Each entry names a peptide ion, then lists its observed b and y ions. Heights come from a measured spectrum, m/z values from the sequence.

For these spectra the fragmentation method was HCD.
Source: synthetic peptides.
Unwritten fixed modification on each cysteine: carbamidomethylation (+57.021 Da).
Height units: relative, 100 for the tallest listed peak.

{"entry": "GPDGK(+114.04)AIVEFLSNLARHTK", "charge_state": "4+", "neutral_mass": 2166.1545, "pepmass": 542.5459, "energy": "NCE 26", "data": {"155.081": [2.0, "b2"], "270.108": [2.0, "b3"], "320.656": [3.0, "b6²⁺"], "377.198": [10.0, "b7²⁺"], "396.228": [3.0, "y10³⁺"], "420.246": [2.0, "y7²⁺"], "426.732": [8.0, "b8²⁺"], "463.762": [14.0, "y8²⁺"], "472.265": [9.0, "y12³⁺"], "491.254": [5.0, "b9²⁺"], "520.304": [22.0, "y9²⁺"], "564.788": [2.0, "b10²⁺"], "569.268": [4.0, "b5"], "593.838": [58.0, "y10²⁺"], "612.358": [1.0, "y5"], "614.351": [2.0, "y15³⁺"], "633.358": [4.0, "y16³⁺"], "640.305": [15.0, "b6"], "658.359": [100.0, "y11²⁺"], "671.701": [8.0, "y17³⁺"], "707.894": [64.0, "y12²⁺"], "753.389": [29.0, "b7"], "764.436": [5.0, "y13²⁺"], "799.954": [5.0, "y14²⁺"], "852.457": [8.0, "b8"], "981.500": [3.0, "b9"]}}

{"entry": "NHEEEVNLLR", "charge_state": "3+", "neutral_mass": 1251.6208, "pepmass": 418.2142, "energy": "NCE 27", "data": {"175.119": [21.0, "y1"], "201.147": [3.0, "y3²⁺"], "252.109": [22.0, "b2"], "258.169": [3.0, "y4²⁺"], "288.203": [40.0, "y2"], "307.703": [1.0, "y5²⁺"], "320.122": [4.0, "b5²⁺"], "381.152": [14.0, "b3"], "401.287": [41.0, "y3"], "510.194": [33.0, "b4"], "515.330": [100.0, "y4"], "614.398": [9.0, "y5"], "639.237": [93.0, "b5"], "738.305": [11.0, "b6"], "852.348": [7.0, "b7"]}}

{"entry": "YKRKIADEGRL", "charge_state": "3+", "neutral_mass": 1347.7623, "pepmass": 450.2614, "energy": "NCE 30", "data": {"132.102": [3.0, "y1"], "288.684": [15.0, "b4²⁺"], "292.166": [3.0, "b2"], "295.151": [3.0, "y5²⁺"], "330.669": [3.0, "y6²⁺"], "345.224": [100.0, "y3"], "380.745": [64.0, "b6²⁺"], "387.211": [2.0, "y7²⁺"], "438.259": [50.0, "b7²⁺"], "448.267": [6.0, "b3"], "451.259": [4.0, "y8²⁺"], "474.267": [82.0, "y4"], "502.780": [13.0, "b8²⁺"], "529.309": [46.0, "y9²⁺"], "531.291": [2.0, "b9²⁺"], "576.362": [26.0, "b4"], "589.294": [80.0, "y5"], "593.357": [74.0, "y10²⁺"], "660.331": [94.0, "y6"], "689.446": [10.0, "b5"], "760.483": [2.0, "b6"], "773.415": [9.0, "y7"], "901.510": [2.0, "y8"]}}